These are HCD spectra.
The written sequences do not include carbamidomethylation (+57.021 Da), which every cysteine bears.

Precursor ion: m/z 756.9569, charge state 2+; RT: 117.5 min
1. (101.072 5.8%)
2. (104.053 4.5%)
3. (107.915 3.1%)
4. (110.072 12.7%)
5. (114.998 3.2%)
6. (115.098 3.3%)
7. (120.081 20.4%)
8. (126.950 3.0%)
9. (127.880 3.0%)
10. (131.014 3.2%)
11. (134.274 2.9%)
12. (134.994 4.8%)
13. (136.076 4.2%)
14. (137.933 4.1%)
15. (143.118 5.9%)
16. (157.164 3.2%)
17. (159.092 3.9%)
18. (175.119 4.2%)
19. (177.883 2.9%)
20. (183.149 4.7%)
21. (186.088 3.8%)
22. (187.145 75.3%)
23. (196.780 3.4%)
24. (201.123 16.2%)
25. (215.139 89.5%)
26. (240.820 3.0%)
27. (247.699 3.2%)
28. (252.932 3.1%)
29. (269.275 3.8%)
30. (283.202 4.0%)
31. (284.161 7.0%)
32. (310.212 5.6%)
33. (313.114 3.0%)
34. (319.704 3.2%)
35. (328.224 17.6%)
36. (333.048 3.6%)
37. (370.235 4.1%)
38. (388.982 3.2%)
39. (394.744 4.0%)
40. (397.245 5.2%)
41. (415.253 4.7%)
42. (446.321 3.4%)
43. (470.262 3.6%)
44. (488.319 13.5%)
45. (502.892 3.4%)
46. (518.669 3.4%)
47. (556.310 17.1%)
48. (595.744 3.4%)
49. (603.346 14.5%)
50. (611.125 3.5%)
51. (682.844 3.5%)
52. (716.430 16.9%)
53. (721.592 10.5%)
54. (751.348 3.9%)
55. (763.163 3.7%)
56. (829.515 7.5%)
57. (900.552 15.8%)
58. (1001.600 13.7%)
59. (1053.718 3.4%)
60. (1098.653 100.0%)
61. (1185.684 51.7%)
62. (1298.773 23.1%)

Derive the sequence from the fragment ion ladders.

The neutral mass calculated from the precursor m/z 756.9569 and charge 2+ is 1511.899 Da.

y ions: C-terminus first, starting mass water plus a proton (19.018):
y1 175.119: +156.101 = R
y(n) 488.319: +313.200 = an unread stretch
y(n) 603.346: +115.027 = D
y(n) 716.430: +113.084 = L/I
y(n) 829.515: +113.085 = L/I
y(n) 900.552: +71.037 = A
y(n) 1001.600: +101.048 = T
y(n) 1098.653: +97.053 = P
y(n) 1185.684: +87.031 = S
y(n) 1298.773: +113.089 = L/I
Gap between the last y ion and the whole peptide (MH+): 214.13 = possibly L/I + T (order not shown)

b series, reading in from the N-terminus, initial value a proton (1.007):
b2 215.139: +214.132 = possibly L/I + T (order not shown)
b3 328.224: +113.085 = L/I
b4 415.253: +87.029 = S

These steps get as far as <gap 214.132>LSPTALLD<gap 313.200>R, leaving the gaps open. Each L may be isoleucine.

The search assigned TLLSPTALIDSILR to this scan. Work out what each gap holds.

Gap 214.132 -> TL (214.132)
Gap 313.200 -> SIL (313.200)
Peptide mass: 1511.892 Da (calculated).

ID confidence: 0.99
Explained peaks: y10 at 1098.653, b2 at 215.139, a2 at 187.145, y11 at 1185.684, y12 at 1298.773, b3 at 328.224, y6 at 716.430, LS internal at 201.123, y8 at 900.552, y5 at 603.346, y9 at 1001.600, y4 at 488.319, y7 at 829.515, b3-H2O at 310.212, b4-H2O at 397.245, b4 at 415.253, y1 at 175.119